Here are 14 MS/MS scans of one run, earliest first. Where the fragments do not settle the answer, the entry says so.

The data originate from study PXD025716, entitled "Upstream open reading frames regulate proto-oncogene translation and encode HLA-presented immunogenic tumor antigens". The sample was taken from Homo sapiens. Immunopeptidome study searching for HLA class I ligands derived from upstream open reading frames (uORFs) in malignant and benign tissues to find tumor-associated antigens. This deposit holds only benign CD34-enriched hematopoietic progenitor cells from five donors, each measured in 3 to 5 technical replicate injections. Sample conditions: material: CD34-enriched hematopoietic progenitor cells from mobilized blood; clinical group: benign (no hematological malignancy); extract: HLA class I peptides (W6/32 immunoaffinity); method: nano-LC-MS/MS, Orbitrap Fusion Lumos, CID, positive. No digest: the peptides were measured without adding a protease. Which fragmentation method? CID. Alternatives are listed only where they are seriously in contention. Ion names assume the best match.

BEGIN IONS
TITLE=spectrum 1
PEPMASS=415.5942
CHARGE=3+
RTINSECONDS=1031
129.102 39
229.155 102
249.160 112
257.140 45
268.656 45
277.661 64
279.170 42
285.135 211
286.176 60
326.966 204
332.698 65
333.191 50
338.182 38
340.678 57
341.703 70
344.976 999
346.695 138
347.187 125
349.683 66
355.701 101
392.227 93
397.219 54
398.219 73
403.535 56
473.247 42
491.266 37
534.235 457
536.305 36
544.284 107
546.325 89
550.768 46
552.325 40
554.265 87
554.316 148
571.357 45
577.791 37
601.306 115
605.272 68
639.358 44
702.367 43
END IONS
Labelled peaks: y5 = 546.325, b5 = 571.357, y1-H2O = 129.102
Likeliest peptide: RLLSTKGTLQK [tentative]

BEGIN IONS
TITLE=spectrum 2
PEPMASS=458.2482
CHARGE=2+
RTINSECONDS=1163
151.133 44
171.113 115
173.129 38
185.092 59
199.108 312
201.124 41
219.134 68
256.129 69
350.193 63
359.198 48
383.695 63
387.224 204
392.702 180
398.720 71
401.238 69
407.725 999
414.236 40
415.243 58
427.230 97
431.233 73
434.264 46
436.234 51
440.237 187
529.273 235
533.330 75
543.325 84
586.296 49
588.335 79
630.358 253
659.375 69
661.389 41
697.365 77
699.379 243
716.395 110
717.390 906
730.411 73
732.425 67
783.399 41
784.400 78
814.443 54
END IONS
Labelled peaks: y2 = 219.134, y4 = 387.224, y5 = 543.325, y6 = 630.358, y7 = 717.390, y7 2+ = 359.198, y8 = 814.443, y8 2+ = 407.725, b2 = 199.108, b5 = 529.273, b7 = 697.365, b8 = 784.400, b8 2+ = 392.702, y2-H2O = 201.124, y7-H2O = 699.379, y7-H2O 2+ = 350.193, y8-H2O 2+ = 398.720, b8-H2O 2+ = 383.695, a2 = 171.113
Likeliest peptide: TPSSRPASL [confident]
Modified residues: none
Formula: C38H66N12O14
Theoretical neutral mass: 914.4821 Da
Intensity explained: 74%
Organism: Homo sapiens
Probably co-isolated: SPAAEKAQL, charge 2, m/z 457.75; its peaks: b2 = 185.092, b3 = 256.129, y5 = 588.335, y6 = 659.375, y7 = 730.411, b8 = 783.399

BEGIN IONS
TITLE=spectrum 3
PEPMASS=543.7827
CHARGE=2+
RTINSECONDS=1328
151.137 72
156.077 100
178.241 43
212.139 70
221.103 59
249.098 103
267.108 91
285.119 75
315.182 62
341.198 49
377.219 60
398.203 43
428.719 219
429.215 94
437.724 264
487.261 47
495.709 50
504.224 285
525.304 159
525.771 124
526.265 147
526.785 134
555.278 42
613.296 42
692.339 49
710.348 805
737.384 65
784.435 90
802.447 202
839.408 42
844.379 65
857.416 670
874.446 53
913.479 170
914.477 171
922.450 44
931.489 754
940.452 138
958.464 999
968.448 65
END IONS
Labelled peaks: y1 = 156.077, y2 = 285.119, y3 = 398.203, y5 = 613.296, y6 = 710.348, y7 = 857.416, y7 2+ = 429.215, y8 = 958.464, b3 = 377.219, b7 = 802.447, b8 = 931.489, y2-H2O = 267.108, y6-H2O = 692.339, y7-H2O = 839.408, y8-H2O = 940.452, b2-H2O = 212.139, b7-H2O = 784.435, b8-H2O = 913.479, int PNTIE = 555.278, b8-H2O isotope = 914.477
Likeliest peptide: KTFPNTIEH [confident]
Modified residues: none
Formula: C49H75N13O15
Theoretical neutral mass: 1085.5506 Da
Intensity explained: 69%
Organism: Homo sapiens

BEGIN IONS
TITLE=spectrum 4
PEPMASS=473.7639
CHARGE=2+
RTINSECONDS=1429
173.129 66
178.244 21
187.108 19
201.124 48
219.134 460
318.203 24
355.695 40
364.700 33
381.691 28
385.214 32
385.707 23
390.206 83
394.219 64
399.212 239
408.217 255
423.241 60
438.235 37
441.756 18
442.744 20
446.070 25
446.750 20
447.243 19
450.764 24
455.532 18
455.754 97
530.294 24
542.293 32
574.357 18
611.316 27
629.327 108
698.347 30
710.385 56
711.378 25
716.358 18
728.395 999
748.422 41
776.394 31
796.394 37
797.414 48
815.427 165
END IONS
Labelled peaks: y2 = 219.134, y3 = 318.203, y7 = 748.422, y8 2+ = 423.241, b5 = 542.293, b6 = 629.327, b7 = 728.395, b7 2+ = 364.700, b8 = 815.427, b8 2+ = 408.217, y2-H2O = 201.124, b6-H2O = 611.316, b7-H2O = 710.385, b7-H2O 2+ = 355.695, b8-H2O = 797.414, b8-H2O 2+ = 399.212, int SV = 187.108
Likeliest peptide: TPKNTSVSL [confident]
Modified residues: none
Formula: C40H71N11O15
Theoretical neutral mass: 945.5131 Da
Intensity explained: 77%
Organism: Homo sapiens

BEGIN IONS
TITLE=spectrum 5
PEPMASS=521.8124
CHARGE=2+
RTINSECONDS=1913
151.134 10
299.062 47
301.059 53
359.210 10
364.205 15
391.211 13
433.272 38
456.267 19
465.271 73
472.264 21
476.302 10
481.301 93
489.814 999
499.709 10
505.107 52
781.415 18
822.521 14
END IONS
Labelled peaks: b6 2+ = 364.205, b8 2+ = 456.267, y8-CH4SO = 822.521, b7-NH3 = 781.415, b7-NH3 2+ = 391.211, precursor-CH4SO 2+ = 489.814
Likeliest peptide: RVM[+15.9949]APRALL [fairly confident]
Modified residues: oxidation on M3
Formula: C45H83N15O11S
Theoretical neutral mass: 1041.6117 Da
Intensity explained: 72%
Organism: Homo sapiens

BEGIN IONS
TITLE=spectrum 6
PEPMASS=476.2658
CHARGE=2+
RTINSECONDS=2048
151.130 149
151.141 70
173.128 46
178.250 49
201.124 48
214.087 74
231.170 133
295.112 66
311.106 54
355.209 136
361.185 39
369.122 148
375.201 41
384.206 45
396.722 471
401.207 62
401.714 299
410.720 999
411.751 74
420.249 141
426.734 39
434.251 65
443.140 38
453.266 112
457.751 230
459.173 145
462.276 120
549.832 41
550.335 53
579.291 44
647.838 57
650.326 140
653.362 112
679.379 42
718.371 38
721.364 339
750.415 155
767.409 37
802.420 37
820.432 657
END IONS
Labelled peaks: y2 = 231.170, b5 = 579.291, b6 = 650.326, b7 = 721.364, b7 2+ = 361.185, b8 = 820.432, b8 2+ = 410.720, b8-H2O = 802.420, b8-H2O 2+ = 401.714
Likeliest peptide: TSRSFAAVI [leaning]

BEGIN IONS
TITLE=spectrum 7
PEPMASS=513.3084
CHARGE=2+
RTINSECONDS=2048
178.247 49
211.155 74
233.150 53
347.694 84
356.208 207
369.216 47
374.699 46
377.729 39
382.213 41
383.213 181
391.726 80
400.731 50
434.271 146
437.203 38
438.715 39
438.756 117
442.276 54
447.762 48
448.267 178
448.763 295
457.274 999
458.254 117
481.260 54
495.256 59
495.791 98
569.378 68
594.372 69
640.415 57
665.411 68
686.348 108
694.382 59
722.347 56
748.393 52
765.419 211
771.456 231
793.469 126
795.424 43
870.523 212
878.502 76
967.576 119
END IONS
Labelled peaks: y2 = 233.150, b5 = 594.372, b6 = 665.411, b7 = 793.469, b8 2+ = 447.762, b8-H2O 2+ = 438.756
Likeliest peptide: IPRQVAQTL [fairly confident]
Modified residues: none
Formula: C45H80N14O13
Theoretical neutral mass: 1024.6029 Da
Intensity explained: 10%
Organism: Homo sapiens
Probably co-isolated: RVMAPRALL, charge 2, m/z 513.81; its peaks: b4 = 458.254, y5 = 569.378, y6 = 640.415, y7 = 771.456, y8 = 870.523

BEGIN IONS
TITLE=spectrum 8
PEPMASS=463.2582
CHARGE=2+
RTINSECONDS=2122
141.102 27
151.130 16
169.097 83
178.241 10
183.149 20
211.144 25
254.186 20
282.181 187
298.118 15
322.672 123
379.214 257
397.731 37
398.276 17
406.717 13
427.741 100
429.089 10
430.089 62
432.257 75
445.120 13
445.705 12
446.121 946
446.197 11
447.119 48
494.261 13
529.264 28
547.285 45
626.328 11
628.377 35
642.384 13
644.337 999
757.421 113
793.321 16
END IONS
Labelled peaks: y4 = 432.257, y5 = 547.285, y6 = 644.337, y6 2+ = 322.672, y7 = 757.421, y7 2+ = 379.214, y8 2+ = 427.741, b2 = 169.097, b3 = 282.181, b5 = 494.261, y6-H2O = 626.328, a2 = 141.102, a3 = 254.186, int PL-CO = 183.149, int PL = 211.144
Likeliest peptide: APLPDGRSL [confident]
Modified residues: none
Formula: C40H68N12O13
Theoretical neutral mass: 924.5029 Da
Intensity explained: 62%
Organism: Homo sapiens

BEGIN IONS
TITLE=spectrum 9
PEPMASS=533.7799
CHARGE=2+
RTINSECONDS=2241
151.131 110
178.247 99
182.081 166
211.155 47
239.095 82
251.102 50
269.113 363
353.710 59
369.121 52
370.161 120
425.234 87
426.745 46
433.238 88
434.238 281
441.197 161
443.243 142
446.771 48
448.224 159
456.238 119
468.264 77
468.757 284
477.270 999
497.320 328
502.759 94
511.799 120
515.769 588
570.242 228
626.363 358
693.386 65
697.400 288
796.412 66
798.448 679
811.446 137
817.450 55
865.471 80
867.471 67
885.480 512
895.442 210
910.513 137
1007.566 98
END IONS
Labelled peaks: y1 = 182.081, y2 = 269.113, y3 = 370.161, y4 = 441.197, y5 = 570.242, y7 = 796.412, b4 = 497.320, b5 = 626.363, b6 = 697.400, b7 = 798.448, b8 = 885.480, b8 2+ = 443.243, y2-H2O = 251.102, b8-H2O = 867.471, b8-H2O 2+ = 434.238
Likeliest peptide: NRLLEATSY [confident]
Modified residues: none
Formula: C46H75N13O16
Theoretical neutral mass: 1065.5455 Da
Intensity explained: 49%
Organism: Homo sapiens

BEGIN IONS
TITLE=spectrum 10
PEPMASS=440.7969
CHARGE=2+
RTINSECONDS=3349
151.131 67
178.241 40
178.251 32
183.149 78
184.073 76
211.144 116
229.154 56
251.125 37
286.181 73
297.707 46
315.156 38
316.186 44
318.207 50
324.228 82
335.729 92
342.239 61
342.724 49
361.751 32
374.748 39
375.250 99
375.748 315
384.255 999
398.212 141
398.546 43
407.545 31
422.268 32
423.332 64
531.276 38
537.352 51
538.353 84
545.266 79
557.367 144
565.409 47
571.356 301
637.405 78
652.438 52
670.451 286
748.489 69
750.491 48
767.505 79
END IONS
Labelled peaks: y2 = 229.154, y3 = 316.186, y5 = 557.367, y6 = 670.451, y6 2+ = 335.729, y7 = 767.505, y7 2+ = 384.255, b2 = 211.144, b3 = 324.228, b5 = 565.409, b6 = 652.438, b7 2+ = 375.250, b6-NH3 2+ = 318.207, a2 = 183.149
Likeliest peptide: LPLLKSPL [fairly confident] / IPLKISPL [doubtful]
Modified residues: none
Formula: C43H77N9O10
Theoretical neutral mass: 879.5793 Da
Intensity explained: 53%
Organism: Homo sapiens

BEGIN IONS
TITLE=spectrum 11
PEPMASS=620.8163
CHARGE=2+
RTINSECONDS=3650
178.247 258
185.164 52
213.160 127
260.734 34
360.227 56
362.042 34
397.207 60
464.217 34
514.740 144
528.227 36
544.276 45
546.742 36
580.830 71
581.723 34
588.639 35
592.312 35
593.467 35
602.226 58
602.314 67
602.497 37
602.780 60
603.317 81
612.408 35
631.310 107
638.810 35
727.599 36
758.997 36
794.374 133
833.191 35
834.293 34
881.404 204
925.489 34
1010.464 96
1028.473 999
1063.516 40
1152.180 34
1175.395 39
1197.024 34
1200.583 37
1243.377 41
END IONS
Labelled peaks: y3 = 397.207, y4 = 544.276, y5 = 631.310, y6 = 794.374, y7 = 881.404, y8 = 1028.473, y8 2+ = 514.740, b2 = 213.160, b3 = 360.227, y8-H2O = 1010.464, b5-H2O = 592.312, a2 = 185.164
Likeliest peptide: VLFSYSFSYK [confident]
Modified residues: none
Formula: C62H85N11O16
Theoretical neutral mass: 1239.6176 Da
Intensity explained: 60%
Organism: Homo sapiens

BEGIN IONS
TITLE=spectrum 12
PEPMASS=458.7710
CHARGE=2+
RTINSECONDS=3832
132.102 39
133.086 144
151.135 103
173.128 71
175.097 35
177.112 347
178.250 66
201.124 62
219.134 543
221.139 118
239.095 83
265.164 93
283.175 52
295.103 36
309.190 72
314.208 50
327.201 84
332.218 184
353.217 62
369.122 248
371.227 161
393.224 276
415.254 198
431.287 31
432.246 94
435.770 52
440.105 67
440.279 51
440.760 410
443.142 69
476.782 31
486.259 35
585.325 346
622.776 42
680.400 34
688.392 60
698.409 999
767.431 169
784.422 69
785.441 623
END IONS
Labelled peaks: y1 = 132.102, y2 = 219.134, y3 = 332.218, y4 = 431.287, b3 = 371.227, b4 = 486.259, b5 = 585.325, b6 = 698.409, b7 = 785.441, b7 2+ = 393.224, y2-H2O = 201.124, y3-H2O = 314.208, b3-H2O = 353.217, b6-H2O = 680.400, b7-H2O = 767.431
Likeliest peptide: KEIDVISI [leaning] / EIKDVLSL [doubtful]

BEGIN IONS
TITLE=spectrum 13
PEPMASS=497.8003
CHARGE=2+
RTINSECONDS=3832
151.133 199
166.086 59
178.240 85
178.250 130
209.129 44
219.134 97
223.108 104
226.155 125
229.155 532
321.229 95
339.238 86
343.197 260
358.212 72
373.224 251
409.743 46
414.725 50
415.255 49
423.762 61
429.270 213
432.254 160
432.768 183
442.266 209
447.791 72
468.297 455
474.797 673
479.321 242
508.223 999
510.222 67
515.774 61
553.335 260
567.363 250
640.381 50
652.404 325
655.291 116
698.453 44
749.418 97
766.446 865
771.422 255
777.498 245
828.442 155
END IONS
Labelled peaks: y2 = 229.155, y3 = 343.197, y4 = 442.266, b6 = 553.335, b7 = 652.404, b8 = 766.446, b8-NH3 = 749.418
Likeliest peptide: IPSVGVVNPI [leaning] / SLALPAVNPL [doubtful]
Probably co-isolated: KPLFPGMGF, charge 2, m/z 497.26; its peaks: y1 = 166.086, y2 = 223.108, b2 = 226.155, b3 = 339.238, y5 = 508.223, b6 = 640.381, y6 = 655.291, b7 = 771.422, b8 = 828.442

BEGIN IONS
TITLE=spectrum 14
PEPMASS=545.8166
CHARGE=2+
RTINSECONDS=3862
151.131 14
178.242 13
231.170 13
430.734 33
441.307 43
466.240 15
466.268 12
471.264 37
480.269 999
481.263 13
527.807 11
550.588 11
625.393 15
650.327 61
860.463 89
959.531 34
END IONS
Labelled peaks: y2 = 231.170, y4 = 441.307, y6 = 625.393, b4 = 466.240, b6 = 650.327, b8 = 860.463, b8 2+ = 430.734, b9 = 959.531, b9 2+ = 480.269, b9-H2O 2+ = 471.264
Likeliest peptide: [-17.0265]-QPRTPSPLVL [fairly confident]
Modified residues: cyclisation to pyroglutamate on the N-terminus
Formula: C50H83N13O14
Theoretical neutral mass: 1089.6182 Da
Intensity explained: 95%
Organism: Homo sapiens